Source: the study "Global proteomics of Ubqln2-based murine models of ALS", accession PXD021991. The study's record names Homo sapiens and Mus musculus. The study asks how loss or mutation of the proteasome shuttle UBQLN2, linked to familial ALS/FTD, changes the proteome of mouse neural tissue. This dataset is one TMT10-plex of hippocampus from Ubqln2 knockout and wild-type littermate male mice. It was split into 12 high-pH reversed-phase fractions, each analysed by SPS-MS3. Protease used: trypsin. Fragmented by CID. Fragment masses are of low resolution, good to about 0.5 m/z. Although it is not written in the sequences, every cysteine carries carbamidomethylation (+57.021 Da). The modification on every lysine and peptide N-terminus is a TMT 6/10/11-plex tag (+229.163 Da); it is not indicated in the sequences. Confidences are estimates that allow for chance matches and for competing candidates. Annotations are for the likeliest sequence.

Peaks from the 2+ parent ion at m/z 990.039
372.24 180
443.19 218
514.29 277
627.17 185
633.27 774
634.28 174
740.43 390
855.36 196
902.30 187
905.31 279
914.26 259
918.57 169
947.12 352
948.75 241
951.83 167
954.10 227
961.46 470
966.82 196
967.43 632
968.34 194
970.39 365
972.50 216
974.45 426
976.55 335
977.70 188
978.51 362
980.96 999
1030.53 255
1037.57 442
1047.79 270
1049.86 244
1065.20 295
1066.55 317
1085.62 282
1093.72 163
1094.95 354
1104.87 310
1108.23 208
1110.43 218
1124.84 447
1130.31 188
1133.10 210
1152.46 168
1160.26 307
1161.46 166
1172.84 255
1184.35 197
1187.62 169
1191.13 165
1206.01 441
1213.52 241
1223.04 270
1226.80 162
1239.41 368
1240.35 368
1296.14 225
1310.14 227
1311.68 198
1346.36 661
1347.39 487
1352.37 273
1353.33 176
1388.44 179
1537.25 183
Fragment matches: 633.27 = y3; 978.51 = y6; 1239.41 = y8; 1352.37 = y9; 372.24 = b2; 443.19 = b3; 514.29 = b4; 627.17 = b5; 740.43 = b6; 1085.62 = b9-NH3; 1213.52 = b10-H2O; 980.96 = p-H2O++; 634.28 = y3 isotope; 1353.33 = y9 isotope
Putative IDs: {"AAAALINFTEDCPK": 0.98}
Modifications: only the fixed ones
Formula: C82[13C]8H145N19[15N]2O26S
Intensity explained: 26%
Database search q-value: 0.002
Observed mass: 1978.063 Da
Order taken from the database: A1-A2, N7-F8, T9-D11, C12-K14